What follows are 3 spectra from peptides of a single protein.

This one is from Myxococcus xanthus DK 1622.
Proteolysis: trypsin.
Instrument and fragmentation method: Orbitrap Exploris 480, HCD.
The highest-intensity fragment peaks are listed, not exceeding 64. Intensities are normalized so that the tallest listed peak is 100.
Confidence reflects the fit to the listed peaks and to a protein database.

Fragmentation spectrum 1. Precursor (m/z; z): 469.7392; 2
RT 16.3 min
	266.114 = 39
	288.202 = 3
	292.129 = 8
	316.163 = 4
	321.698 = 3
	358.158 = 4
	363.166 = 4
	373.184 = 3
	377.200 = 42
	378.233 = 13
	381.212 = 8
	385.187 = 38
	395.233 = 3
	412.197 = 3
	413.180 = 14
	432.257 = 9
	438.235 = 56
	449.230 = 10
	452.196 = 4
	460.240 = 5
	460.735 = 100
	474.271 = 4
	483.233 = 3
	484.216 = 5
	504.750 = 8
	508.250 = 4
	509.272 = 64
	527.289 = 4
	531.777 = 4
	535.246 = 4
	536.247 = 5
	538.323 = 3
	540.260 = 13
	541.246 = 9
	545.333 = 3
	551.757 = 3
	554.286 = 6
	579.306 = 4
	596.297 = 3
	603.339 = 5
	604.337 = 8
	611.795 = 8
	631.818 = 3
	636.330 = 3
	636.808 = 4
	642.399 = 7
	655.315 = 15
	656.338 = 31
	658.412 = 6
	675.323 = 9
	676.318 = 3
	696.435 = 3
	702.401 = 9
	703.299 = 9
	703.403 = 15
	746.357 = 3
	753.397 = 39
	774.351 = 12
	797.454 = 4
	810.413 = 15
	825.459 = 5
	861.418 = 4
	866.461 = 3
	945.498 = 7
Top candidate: QGPFAGYAK
Confidence: almost certain, 99%
Not ruled out: none
Annotated peaks:
	266.114 = 39 "b3-NH3+"
	288.202 = 3 "?"
	292.129 = 8 "int(AGY)"
	316.163 = 4 "int(PFA)"
	321.698 = 3 "?"
	358.158 = 4 "?"
	363.166 = 4 "int(AGYA)"
	373.184 = 3 "int(GPFA)"
	377.200 = 42 "y7++"
	378.233 = 13 "?"
	381.212 = 8 "y3+"
	385.187 = 38 "?"
	395.233 = 3 "?"
	412.197 = 3 "b4-H2O+"
	413.180 = 14 "b4-NH3+"
	432.257 = 9 "?"
	438.235 = 56 "y4+"
	449.230 = 10 "?"
	452.196 = 4 "?"
	460.240 = 5 "?"
	460.735 = 100 "prec-H2O++"
	474.271 = 4 "?"
	483.233 = 3 "b5-H2O+"
	484.216 = 5 "b5-NH3+"
	504.750 = 8 "?"
	508.250 = 4 "?"
	509.272 = 64 "y5+"
	527.289 = 4 "?"
	531.777 = 4 "?"
	535.246 = 4 "?"
	536.247 = 5 "int(PFAGY)"
	538.323 = 3 "?"
	540.260 = 13 "b6-H2O+"
	541.246 = 9 "?"
	545.333 = 3 "?"
	551.757 = 3 "?"
	554.286 = 6 "?"
	579.306 = 4 "?"
	596.297 = 3 "?"
	603.339 = 5 "?"
	604.337 = 8 "?"
	611.795 = 8 "?"
	631.818 = 3 "?"
	636.330 = 3 "?"
	636.808 = 4 "?"
	642.399 = 7 "?"
	655.315 = 15 "?"
	656.338 = 31 "y6+"
	658.412 = 6 "?"
	675.323 = 9 "?"
	676.318 = 3 "?"
	696.435 = 3 "?"
	702.401 = 9 "?"
	703.299 = 9 "?"
	703.403 = 15 "?"
	746.357 = 3 "?"
	753.397 = 39 "y7+"
	774.351 = 12 "b8-H2O+"
	797.454 = 4 "?"
	810.413 = 15 "y8+"
	825.459 = 5 "?"
	861.418 = 4 "?"
	866.461 = 3 "?"
	945.498 = 7 "?"

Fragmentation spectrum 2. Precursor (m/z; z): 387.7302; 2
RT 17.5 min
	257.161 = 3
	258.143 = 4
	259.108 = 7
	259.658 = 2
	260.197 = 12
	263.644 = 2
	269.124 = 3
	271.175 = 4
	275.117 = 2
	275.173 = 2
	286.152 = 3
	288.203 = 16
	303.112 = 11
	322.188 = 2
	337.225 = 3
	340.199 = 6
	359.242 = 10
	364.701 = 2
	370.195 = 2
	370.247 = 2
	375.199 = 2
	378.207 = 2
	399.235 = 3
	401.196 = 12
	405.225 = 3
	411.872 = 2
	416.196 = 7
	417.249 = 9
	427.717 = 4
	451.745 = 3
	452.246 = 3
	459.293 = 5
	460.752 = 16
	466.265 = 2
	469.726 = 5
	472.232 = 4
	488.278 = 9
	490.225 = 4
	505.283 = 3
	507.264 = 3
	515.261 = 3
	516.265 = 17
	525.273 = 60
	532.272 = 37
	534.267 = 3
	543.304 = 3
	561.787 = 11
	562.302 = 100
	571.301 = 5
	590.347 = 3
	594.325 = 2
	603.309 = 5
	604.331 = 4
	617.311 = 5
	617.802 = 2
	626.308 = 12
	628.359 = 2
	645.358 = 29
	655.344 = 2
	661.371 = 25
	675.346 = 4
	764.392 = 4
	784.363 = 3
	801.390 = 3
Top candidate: LVGGGMLK
Confidence: almost certain, 98%
Not ruled out: none
Annotated peaks:
	257.161 = 3 "?"
	258.143 = 4 "?"
	259.108 = 7 "?"
	259.658 = 2 "?"
	260.197 = 12 "y2+"
	263.644 = 2 "?"
	269.124 = 3 "?"
	271.175 = 4 "?"
	275.117 = 2 "?"
	275.173 = 2 "?"
	286.152 = 3 "?"
	288.203 = 16 "?"
	303.112 = 11 "int(GGGM)"
	322.188 = 2 "?"
	337.225 = 3 "?"
	340.199 = 6 "?"
	359.242 = 10 "?"
	364.701 = 2 "?"
	370.195 = 2 "?"
	370.247 = 2 "?"
	375.199 = 2 "?"
	378.207 = 2 "?"
	399.235 = 3 "?"
	401.196 = 12 "?"
	405.225 = 3 "?"
	411.872 = 2 "?"
	416.196 = 7 "?"
	417.249 = 9 "?"
	427.717 = 4 "?"
	451.745 = 3 "?"
	452.246 = 3 "?"
	459.293 = 5 "?"
	460.752 = 16 "?"
	466.265 = 2 "?"
	469.726 = 5 "?"
	472.232 = 4 "?"
	488.278 = 9 "?"
	490.225 = 4 "?"
	505.283 = 3 "y5+"
	507.264 = 3 "?"
	515.261 = 3 "b6+"
	516.265 = 17 "?"
	525.273 = 60 "?"
	532.272 = 37 "?"
	534.267 = 3 "?"
	543.304 = 3 "?"
	561.787 = 11 "?"
	562.302 = 100 "y6+"
	571.301 = 5 "?"
	590.347 = 3 "?"
	594.325 = 2 "?"
	603.309 = 5 "?"
	604.331 = 4 "?"
	617.311 = 5 "?"
	617.802 = 2 "?"
	626.308 = 12 "?"
	628.359 = 2 "b7+"
	645.358 = 29 "?"
	655.344 = 2 "?"
	661.371 = 25 "y7+"
	675.346 = 4 "?"
	764.392 = 4 "?"
	784.363 = 3 "?"
	801.390 = 3 "?"

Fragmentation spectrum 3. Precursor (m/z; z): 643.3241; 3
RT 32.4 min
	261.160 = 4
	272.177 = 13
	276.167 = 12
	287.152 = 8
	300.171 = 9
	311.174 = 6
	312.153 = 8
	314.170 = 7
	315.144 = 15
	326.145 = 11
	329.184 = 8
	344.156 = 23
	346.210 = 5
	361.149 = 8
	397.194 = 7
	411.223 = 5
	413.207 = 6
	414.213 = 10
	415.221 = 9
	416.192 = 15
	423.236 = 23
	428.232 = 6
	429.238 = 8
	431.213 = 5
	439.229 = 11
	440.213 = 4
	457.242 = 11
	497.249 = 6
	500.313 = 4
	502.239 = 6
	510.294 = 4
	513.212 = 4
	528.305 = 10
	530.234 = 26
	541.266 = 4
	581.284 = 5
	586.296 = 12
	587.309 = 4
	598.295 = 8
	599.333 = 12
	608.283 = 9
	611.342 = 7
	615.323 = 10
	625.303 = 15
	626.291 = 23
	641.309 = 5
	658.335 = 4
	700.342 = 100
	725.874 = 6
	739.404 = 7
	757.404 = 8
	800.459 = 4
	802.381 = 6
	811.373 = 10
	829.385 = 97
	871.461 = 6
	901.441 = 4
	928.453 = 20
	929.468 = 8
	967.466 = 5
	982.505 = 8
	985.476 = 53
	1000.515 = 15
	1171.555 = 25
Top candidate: VVDTLTQWGVEGGYFTR
Confidence: almost certain, 99%
Not ruled out: none
Annotated peaks:
	261.160 = 4 "?"
	272.177 = 13 "?"
	276.167 = 12 "y2+"
	287.152 = 8 "int(QW-CO)"
	300.171 = 9 "?"
	311.174 = 6 "?"
	312.153 = 8 "?"
	314.170 = 7 "b3+"
	315.144 = 15 "int(QW)"
	326.145 = 11 "?"
	329.184 = 8 "?"
	344.156 = 23 "?"
	346.210 = 5 "?"
	361.149 = 8 "?"
	397.194 = 7 "?"
	411.223 = 5 "?"
	413.207 = 6 "?"
	414.213 = 10 "?"
	415.221 = 9 "b4+"
	416.192 = 15 "int(TQW)"
	423.236 = 23 "y3+"
	428.232 = 6 "?"
	429.238 = 8 "int(VDTL)"
	431.213 = 5 "int(DTLT)"
	439.229 = 11 "?"
	440.213 = 4 "?"
	457.242 = 11 "?"
	497.249 = 6 "?"
	500.313 = 4 "?"
	502.239 = 6 "?"
	510.294 = 4 "b5-H2O+"
	513.212 = 4 "?"
	528.305 = 10 "b5+"
	530.234 = 26 "?"
	541.266 = 4 "?"
	581.284 = 5 "?"
	586.296 = 12 "y4+"
	587.309 = 4 "?"
	598.295 = 8 "?"
	599.333 = 12 "?"
	608.283 = 9 "?"
	611.342 = 7 "b6-H2O+"
	615.323 = 10 "?"
	625.303 = 15 "?"
	626.291 = 23 "y5-NH3+"
	641.309 = 5 "y11-H2O++"
	658.335 = 4 "?"
	700.342 = 100 "y6+"
	725.874 = 6 "?"
	739.404 = 7 "b7-H2O+"
	757.404 = 8 "b7+"
	800.459 = 4 "?"
	802.381 = 6 "?"
	811.373 = 10 "y7-H2O+"
	829.385 = 97 "y7+"
	871.461 = 6 "?"
	901.441 = 4 "?"
	928.453 = 20 "y8+"
	929.468 = 8 "?"
	967.466 = 5 "y9-H2O+"
	982.505 = 8 "b9-H2O+"
	985.476 = 53 "y9+"
	1000.515 = 15 "b9+"
	1171.555 = 25 "y10+"

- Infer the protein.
  Vitamin B12-dependent ribonucleotide reductase (MXAN_2925, Q1D887).

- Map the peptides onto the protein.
  VVDTLTQWGVEGGYFTR (108-124), QGPFAGYAK (488-496), LVGGGMLK (581-588).

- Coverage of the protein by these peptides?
  The protein has 930 residues and they cover 34 of them (4%).